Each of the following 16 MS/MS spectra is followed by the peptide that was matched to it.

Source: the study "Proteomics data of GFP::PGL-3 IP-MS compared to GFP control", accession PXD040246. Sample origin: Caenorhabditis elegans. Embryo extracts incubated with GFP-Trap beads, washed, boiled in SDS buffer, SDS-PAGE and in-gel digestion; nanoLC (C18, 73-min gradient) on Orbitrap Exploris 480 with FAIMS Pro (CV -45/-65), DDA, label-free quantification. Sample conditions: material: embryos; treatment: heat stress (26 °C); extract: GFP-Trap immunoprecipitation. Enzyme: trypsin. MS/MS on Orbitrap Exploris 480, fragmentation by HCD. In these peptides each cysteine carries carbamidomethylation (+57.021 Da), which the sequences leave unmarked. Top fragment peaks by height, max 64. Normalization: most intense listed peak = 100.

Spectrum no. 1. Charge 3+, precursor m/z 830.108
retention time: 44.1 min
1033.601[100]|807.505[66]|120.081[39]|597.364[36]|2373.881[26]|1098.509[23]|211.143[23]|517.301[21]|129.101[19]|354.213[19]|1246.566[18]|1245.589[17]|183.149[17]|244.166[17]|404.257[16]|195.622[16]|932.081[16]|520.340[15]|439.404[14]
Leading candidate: ENNKPALTDDFPLPEPLPQKPK
Confidence in the match: 90%
Close rivals: none
Elemental formula: C113H178N28O35 | Monoisotopic mass: 2487.3009 Da | Explained intensity: 80% | Bond coverage: 6 of 21 | Source protein: HTH La-type RNA-binding domain-containing protein (larp-5, O44760) | Observed mass: 2487.302 Da
Annotated peaks: 244.166 y2, 597.364 y5, 807.505 y7, 404.257 y7 2+, 1033.601 y9, 517.301 y9 2+, 1098.509 b10, 1245.589 b11, 129.101 y1-H2O, 183.149 PL-CO internal, 211.143 PL internal, 354.213 PQK internal, 120.081 imm F

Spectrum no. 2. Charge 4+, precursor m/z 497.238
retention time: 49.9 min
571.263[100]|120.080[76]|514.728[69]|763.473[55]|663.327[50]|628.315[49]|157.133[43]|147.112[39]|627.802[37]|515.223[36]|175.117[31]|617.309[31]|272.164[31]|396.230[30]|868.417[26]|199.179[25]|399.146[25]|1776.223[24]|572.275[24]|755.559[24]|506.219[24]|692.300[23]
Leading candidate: MDDSVLAILCNHSFHAR
Confidence in the match: 90%
Close rivals: none
Elemental formula: C84H132N26O26S2 | Monoisotopic mass: 1984.9248 Da | Explained intensity: 51% | Bond coverage: 7 of 16 | Source protein: BRCA1-associated protein homolog 2 (brap-2, Q95QN6) | Observed mass: 1984.923 Da
Annotated peaks: 175.117 y1, 617.309 y5, 868.417 y7, 514.728 y8 2+, 571.263 y9 2+, 627.802 y10 2+, 663.327 y11 2+, 506.219 y8-NH3 2+, 120.080 imm F

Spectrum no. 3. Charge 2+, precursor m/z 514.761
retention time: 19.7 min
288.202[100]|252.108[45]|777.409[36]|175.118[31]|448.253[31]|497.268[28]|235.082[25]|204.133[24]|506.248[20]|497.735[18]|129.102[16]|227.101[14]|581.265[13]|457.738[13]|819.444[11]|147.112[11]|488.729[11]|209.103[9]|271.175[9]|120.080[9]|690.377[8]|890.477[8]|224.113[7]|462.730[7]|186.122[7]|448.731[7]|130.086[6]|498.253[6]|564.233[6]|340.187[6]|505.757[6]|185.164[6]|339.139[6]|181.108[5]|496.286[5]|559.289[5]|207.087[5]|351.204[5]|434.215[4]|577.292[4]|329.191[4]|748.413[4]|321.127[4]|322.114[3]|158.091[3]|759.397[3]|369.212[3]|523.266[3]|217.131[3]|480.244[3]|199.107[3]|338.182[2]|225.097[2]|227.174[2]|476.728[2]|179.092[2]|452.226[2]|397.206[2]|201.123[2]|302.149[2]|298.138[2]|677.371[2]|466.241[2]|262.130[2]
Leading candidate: NHSIEPFGK
Confidence in the match: 99%
Close rivals: none
Elemental formula: C46H69N13O14 | Monoisotopic mass: 1027.5087 Da | Explained intensity: 55% | Bond coverage: 8 of 8 | Source protein: 26S proteasome non-ATPase regulatory subunit 4 (rpn-10, O61742) | Observed mass: 1027.507 Da
Annotated peaks: 147.112 y1, 204.133 y2, 351.204 y3, 448.253 y4, 577.292 y5, 690.377 y6, 777.409 y7, 457.738 y8 2+, 252.108 b2, 339.139 b3, 452.226 b4, 581.265 b5, 129.102 y1-H2O, 130.086 y1-NH3, 186.122 y2-H2O, 559.289 y5-H2O, 759.397 y7-H2O, 448.731 y8-H2O 2+, 235.082 b2-NH3, 321.127 b3-H2O, 322.114 b3-NH3, 434.215 b4-H2O, 564.233 b5-NH3, 224.113 a2, 505.757 p-H2O 2+, 506.248 p-NH3 2+, 199.107 EP-CO internal, 201.123 SI internal, 207.087 HS-H2O internal, 225.097 HS internal, 227.101 EP internal, 302.149 PFG internal, 338.182 HSI internal, 340.187 IEP internal, 120.080 imm F

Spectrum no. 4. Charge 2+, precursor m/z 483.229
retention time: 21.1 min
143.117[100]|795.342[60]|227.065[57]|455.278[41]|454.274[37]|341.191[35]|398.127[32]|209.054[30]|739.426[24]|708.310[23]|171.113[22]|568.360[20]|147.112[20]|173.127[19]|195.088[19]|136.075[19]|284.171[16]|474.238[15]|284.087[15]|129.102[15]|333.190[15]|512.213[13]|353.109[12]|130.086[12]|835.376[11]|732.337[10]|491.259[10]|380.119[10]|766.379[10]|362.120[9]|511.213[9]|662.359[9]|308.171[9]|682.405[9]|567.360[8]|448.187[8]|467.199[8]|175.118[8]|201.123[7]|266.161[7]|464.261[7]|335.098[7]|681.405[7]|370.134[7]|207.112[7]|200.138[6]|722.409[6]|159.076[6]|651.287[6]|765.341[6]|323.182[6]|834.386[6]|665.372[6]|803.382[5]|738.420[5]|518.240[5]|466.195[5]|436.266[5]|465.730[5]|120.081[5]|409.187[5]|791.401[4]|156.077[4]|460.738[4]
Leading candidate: GLSGCGTWK
Confidence in the match: 99%
Close rivals: none
Elemental formula: C41H64N12O13S | Monoisotopic mass: 964.4437 Da | Explained intensity: 31% | Bond coverage: 6 of 8 | Source protein: Calnexin (cnx-1, P34652) | Observed mass: 964.443 Da
Annotated peaks: 147.112 y1, 333.190 y2, 491.259 y4, 651.287 y5, 708.310 y6, 795.342 y7, 171.113 b2, 129.102 y1-H2O, 130.086 y1-NH3, 474.238 y4-NH3, 143.117 a2

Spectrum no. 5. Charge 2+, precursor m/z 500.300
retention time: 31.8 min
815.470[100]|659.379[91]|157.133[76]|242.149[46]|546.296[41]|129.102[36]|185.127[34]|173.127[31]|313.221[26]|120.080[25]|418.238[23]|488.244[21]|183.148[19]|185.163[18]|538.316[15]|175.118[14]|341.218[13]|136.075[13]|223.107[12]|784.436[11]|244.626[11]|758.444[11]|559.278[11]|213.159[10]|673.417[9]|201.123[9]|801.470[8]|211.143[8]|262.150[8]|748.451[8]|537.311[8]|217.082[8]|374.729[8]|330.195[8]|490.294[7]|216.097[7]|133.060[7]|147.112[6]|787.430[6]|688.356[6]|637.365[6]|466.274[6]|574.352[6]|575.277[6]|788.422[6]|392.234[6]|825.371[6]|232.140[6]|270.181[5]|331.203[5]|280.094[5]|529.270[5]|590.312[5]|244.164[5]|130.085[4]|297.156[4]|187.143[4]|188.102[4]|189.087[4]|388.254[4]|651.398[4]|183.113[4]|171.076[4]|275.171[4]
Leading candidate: ALGVIQSVGR
Confidence in the match: 99%
Close rivals: none
Elemental formula: C43H78N14O13 | Monoisotopic mass: 998.5873 Da | Explained intensity: 57% | Bond coverage: 8 of 9 | Source protein: Protein kinase domain-containing protein (gakh-1, Q20483) | Observed mass: 998.585 Da
Annotated peaks: 175.118 y1, 232.140 y2, 331.203 y3, 418.238 y4, 546.296 y5, 659.379 y6, 330.195 y6 2+, 758.444 y7, 815.470 y8, 185.127 b2, 242.149 b3, 341.218 b4, 529.270 y5-NH3, 157.133 a2, 313.221 a4, 185.163 VI-CO internal, 188.102 QS-CO internal, 213.159 VI internal, 216.097 QS internal, 270.181 LGV internal

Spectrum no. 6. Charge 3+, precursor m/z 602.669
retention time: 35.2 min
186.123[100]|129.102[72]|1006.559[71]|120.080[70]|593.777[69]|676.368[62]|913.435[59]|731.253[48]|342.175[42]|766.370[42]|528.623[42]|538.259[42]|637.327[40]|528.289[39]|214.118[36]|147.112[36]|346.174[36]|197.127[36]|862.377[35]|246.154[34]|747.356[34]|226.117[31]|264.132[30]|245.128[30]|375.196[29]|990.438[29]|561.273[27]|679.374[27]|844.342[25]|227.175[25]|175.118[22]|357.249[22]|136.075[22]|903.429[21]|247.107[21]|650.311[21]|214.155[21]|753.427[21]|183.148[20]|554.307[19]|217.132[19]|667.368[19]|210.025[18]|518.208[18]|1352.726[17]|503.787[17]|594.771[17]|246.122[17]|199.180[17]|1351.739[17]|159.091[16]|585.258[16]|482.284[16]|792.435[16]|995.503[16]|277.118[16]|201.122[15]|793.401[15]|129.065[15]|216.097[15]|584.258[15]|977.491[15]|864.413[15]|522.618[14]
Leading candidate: NVQLPFTPADTHKPIK
Confidence in the match: 90%
Close rivals: none
Elemental formula: C83H132N22O23 | Monoisotopic mass: 1804.9836 Da | Explained intensity: 33% | Bond coverage: 7 of 15 | Source protein: MUTator (mut-16, O62011) | Observed mass: 1804.985 Da
Annotated peaks: 147.112 y1, 357.249 y3, 1006.559 y9, 503.787 y9 2+, 554.307 y10 2+, 1351.739 y12, 676.368 y12 2+, 214.118 b2, 342.175 b3, 129.102 y1-H2O, 667.368 y12-H2O 2+, 186.123 a2, 346.174 PFT internal, 120.080 imm F

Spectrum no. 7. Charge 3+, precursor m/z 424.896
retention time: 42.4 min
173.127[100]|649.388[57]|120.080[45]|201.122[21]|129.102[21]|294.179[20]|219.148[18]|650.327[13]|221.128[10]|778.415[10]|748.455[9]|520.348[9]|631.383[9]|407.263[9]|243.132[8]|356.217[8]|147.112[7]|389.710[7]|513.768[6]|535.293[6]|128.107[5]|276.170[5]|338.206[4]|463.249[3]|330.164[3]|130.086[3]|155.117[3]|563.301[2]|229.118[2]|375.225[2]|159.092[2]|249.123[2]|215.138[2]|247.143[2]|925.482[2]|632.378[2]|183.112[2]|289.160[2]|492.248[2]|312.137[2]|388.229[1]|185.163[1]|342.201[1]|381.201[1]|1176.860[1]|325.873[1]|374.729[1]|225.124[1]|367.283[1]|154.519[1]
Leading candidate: FVTFKDFVNR
Confidence in the match: 99%
Close rivals: none
Elemental formula: C61H89N15O15 | Monoisotopic mass: 1271.6663 Da | Explained intensity: 26% | Bond coverage: 8 of 9 | Source protein: DNA topoisomerase 2 top-2 (top-2, Q23670) | Observed mass: 1271.666 Da
Annotated peaks: 289.160 y2, 388.229 y3, 535.293 y4, 650.327 y5, 778.415 y6, 389.710 y6 2+, 925.482 y7, 463.249 y7 2+, 513.768 y8 2+, 563.301 y9 2+, 247.143 b2, 381.201 y6-NH3 2+, 219.148 a2, 120.080 imm F

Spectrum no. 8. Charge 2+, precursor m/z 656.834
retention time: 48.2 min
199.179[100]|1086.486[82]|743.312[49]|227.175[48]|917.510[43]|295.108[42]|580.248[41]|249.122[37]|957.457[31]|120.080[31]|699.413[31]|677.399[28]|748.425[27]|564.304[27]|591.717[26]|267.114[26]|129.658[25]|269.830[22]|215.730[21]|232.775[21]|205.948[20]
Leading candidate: LLETLYSCWK
Confidence in the match: 90%
Close rivals: none
Elemental formula: C61H93N13O17S | Monoisotopic mass: 1311.6533 Da | Explained intensity: 45% | Bond coverage: 4 of 9 | Source protein: Nuclear cap-binding protein subunit 1 (ncbp-1, O01763) | Observed mass: 1311.653 Da
Annotated peaks: 580.248 y4, 743.312 y5, 957.457 y7, 1086.486 y8, 227.175 b2, 199.179 a2

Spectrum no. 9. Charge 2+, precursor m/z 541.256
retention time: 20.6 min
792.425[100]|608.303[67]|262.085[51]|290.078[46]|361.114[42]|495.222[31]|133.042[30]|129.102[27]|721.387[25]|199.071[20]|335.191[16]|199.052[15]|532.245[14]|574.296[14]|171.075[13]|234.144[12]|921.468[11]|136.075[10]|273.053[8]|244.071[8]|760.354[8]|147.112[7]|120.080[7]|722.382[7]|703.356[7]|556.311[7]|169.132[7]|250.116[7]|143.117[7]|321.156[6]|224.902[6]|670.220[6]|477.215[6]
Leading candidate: CEAILCTSK
Confidence in the match: 99%
Close rivals: none
Elemental formula: C43H76N12O16S2 | Monoisotopic mass: 1080.4944 Da | Explained intensity: 75% | Bond coverage: 8 of 8 | Source protein: Dicer-related helicase (drh-1, G5EDI8) | Observed mass: 1080.497 Da
Annotated peaks: 147.112 y1, 234.144 y2, 335.191 y3, 495.222 y4, 608.303 y5, 721.387 y6, 792.425 y7, 921.468 y8, 290.078 b2, 361.114 b3, 129.102 y1-H2O, 477.215 y4-H2O, 133.042 a1, 262.085 a2, 532.245 p-H2O 2+

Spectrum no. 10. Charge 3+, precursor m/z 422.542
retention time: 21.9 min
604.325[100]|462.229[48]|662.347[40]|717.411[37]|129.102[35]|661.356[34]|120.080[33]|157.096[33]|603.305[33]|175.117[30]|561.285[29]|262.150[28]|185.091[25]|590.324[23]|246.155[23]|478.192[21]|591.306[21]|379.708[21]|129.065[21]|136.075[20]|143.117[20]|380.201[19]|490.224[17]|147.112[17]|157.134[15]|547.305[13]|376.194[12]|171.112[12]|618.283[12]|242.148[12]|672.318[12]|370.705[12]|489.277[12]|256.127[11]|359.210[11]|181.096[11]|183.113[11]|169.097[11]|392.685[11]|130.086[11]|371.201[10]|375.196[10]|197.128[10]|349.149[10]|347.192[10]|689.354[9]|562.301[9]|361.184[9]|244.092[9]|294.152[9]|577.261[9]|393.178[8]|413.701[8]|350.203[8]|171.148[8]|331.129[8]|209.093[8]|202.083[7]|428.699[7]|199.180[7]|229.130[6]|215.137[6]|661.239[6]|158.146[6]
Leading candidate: FSNEVQVSEAR
Confidence in the match: 99%
Close rivals: none
Elemental formula: C53H84N16O20 | Monoisotopic mass: 1264.6048 Da | Explained intensity: 18% | Bond coverage: 7 of 10 | Source protein: Ribonucleoside-diphosphate reductase small chain (rnr-2, P42170) | Observed mass: 1264.604 Da
Annotated peaks: 175.117 y1, 246.155 y2, 375.196 y3, 462.229 y4, 689.354 y6, 349.149 b3, 478.192 b4, 577.261 b5, 229.130 y2-NH3, 120.080 imm F

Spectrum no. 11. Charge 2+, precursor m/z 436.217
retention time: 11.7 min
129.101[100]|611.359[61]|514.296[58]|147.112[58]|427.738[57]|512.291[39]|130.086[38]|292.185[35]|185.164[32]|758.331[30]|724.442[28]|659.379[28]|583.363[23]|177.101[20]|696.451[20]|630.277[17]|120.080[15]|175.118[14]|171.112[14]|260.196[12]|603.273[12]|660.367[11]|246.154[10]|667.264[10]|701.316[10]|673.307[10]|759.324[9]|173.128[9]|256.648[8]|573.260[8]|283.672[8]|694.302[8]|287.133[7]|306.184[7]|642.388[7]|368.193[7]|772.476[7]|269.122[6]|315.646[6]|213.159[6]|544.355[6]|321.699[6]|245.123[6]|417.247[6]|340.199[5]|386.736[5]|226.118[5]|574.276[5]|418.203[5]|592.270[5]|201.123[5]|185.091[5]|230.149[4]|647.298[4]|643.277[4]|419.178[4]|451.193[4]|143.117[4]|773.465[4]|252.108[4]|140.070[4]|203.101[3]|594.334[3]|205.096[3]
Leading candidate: LGAGPDDAR
Confidence in the match: 90%
Close rivals: none
Elemental formula: C35H58N12O14 | Monoisotopic mass: 870.4195 Da | Explained intensity: 9% | Bond coverage: 5 of 8 | Source protein: Serine/threonine-protein kinase akt-2 (akt-2, Q9XTG7) | Observed mass: 870.419 Da
Annotated peaks: 175.118 y1, 246.154 y2, 573.260 y5, 287.133 y5 2+, 630.277 y6, 315.646 y6 2+, 701.316 y7, 171.112 b2, 143.117 a2

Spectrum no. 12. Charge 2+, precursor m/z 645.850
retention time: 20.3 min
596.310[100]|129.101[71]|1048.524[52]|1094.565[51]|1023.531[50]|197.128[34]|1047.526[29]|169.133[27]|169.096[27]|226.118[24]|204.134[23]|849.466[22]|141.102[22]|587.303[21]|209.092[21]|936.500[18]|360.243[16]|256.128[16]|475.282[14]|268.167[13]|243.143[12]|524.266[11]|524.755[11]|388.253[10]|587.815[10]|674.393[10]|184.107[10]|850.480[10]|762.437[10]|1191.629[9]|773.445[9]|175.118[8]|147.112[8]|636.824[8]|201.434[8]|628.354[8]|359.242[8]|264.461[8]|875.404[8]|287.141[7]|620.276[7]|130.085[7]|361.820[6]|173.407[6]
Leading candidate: VPASSSTSVSAIGK
Confidence in the match: 99%
Close rivals: none
Elemental formula: C54H95N15O21 | Monoisotopic mass: 1289.6827 Da | Explained intensity: 64% | Bond coverage: 10 of 13 | Source protein: Bromodomain-containing protein bet-1 (bet-1, Q95Y80) | Observed mass: 1289.685 Da
Annotated peaks: 147.112 y1, 204.134 y2, 388.253 y4, 475.282 y5, 762.437 y8, 849.466 y9, 936.500 y10, 1023.531 y11, 1094.565 y12, 1191.629 y13, 596.310 y13 2+, 197.128 b2, 268.167 b3, 129.101 y1-H2O, 130.085 y1-NH3, 587.303 y13-H2O 2+, 169.133 a2, 141.102 PA-CO internal, 169.096 PA internal, 256.128 PAS internal

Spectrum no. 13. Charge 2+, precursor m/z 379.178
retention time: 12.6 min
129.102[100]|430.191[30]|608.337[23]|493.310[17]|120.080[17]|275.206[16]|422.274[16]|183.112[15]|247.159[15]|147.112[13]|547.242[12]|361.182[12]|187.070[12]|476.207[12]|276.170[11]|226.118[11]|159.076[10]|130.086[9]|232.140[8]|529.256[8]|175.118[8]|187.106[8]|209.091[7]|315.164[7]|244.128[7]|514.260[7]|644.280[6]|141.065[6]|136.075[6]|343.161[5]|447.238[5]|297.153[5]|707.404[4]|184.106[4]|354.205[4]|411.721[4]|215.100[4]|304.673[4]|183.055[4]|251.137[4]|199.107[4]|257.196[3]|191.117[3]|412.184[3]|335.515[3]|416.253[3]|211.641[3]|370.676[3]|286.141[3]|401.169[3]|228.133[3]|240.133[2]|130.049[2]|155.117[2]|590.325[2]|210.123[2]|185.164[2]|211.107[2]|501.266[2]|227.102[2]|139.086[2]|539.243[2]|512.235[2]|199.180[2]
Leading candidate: (-17.03)-QVADEGR
Confidence in the match: 90%
Close rivals: none
Elemental formula: C30H48N10O13 | Monoisotopic mass: 756.3402 Da | Explained intensity: 13% | Bond coverage: 5 of 6 | Source protein: glutamine synthetase (gln-6, O02225) | Observed mass: 756.341 Da
Annotated peaks: 175.118 y1, 232.140 y2, 361.182 y3, 476.207 y4, 547.242 y5, 211.107 b2, 183.112 a2

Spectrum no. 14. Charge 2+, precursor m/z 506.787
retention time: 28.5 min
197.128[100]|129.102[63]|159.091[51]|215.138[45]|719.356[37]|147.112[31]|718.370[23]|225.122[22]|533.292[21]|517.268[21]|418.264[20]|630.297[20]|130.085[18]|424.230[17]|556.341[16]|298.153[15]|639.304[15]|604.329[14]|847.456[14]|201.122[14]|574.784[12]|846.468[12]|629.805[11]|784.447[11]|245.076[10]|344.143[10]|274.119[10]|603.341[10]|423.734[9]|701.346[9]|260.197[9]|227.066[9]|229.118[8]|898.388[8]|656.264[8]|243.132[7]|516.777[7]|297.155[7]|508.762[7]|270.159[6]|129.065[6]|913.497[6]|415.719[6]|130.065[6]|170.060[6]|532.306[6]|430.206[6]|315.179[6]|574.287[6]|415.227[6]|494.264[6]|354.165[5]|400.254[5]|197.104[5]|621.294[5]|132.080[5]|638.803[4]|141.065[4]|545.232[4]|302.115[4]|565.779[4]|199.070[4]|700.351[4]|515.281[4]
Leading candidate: VEDLPAQIK
Confidence in the match: 90%
Close rivals: none
Elemental formula: C45H77N11O15 | Monoisotopic mass: 1011.5601 Da | Explained intensity: 22% | Bond coverage: 6 of 8 | Source protein: Chloride intracellular channel exc-4 (exc-4, Q8WQA4) | Observed mass: 1011.559 Da
Annotated peaks: 147.112 y1, 260.197 y2, 556.341 y5, 784.447 y7, 913.497 y8, 229.118 b2, 344.143 b3, 129.102 y1-H2O, 130.085 y1-NH3, 270.159 y5-NH3 2+, 201.122 a2

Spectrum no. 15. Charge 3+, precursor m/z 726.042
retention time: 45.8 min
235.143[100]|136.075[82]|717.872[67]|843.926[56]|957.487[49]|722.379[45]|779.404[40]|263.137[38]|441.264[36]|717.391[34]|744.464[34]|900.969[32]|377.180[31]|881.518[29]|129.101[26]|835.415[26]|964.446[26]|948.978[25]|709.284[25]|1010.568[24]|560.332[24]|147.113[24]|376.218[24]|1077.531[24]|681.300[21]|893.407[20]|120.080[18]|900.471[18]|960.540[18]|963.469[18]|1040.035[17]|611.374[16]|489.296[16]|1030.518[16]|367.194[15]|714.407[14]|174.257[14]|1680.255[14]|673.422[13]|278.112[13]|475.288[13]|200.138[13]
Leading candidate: VYNLENGPTEVKDIESQLK
Confidence in the match: 90%
Close rivals: none
Elemental formula: C95H154N24O34 | Monoisotopic mass: 2175.1059 Da | Explained intensity: 54% | Bond coverage: 8 of 18 | Source protein: mRNA export factor rae-1 (rae-1, Q93454) | Observed mass: 2175.104 Da
Annotated peaks: 147.113 y1, 475.288 y4, 960.540 y8, 722.379 y13 2+, 779.404 y14 2+, 843.926 y15 2+, 900.471 y16 2+, 957.487 y17 2+, 263.137 b2, 377.180 b3, 129.101 y1-H2O, 835.415 y15-NH3 2+, 948.978 y17-NH3 2+, 1030.518 y18-NH3 2+, 235.143 a2, 278.112 YN internal, 136.075 imm Y, 900.969 y16 2+ iso1

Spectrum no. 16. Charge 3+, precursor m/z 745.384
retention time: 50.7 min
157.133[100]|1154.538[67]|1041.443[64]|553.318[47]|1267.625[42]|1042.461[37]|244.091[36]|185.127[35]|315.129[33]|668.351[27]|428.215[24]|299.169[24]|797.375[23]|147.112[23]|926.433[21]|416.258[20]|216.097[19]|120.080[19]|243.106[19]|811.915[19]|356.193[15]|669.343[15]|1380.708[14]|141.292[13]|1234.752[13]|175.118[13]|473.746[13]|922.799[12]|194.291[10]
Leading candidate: AINEALNQLLIDEEDHAGLR
Confidence in the match: 99%
Close rivals: none
Elemental formula: C95H156N28O34 | Monoisotopic mass: 2233.1339 Da | Explained intensity: 81% | Bond coverage: 14 of 19 | Source protein: Probable clathrin heavy chain 1 (chc-1, P34574) | Observed mass: 2233.130 Da
Annotated peaks: 175.118 y1, 416.258 y4, 553.318 y5, 668.351 y6, 797.375 y7, 926.433 y8, 1041.443 y9, 1154.538 y10, 1267.625 y11, 1380.708 y12, 811.915 y14 2+, 185.127 b2, 299.169 b3, 428.215 b4, 157.133 a2, 216.097 NE-CO internal, 243.106 NQ internal, 244.091 NE internal, 315.129 NEA internal, 356.193 LNQ internal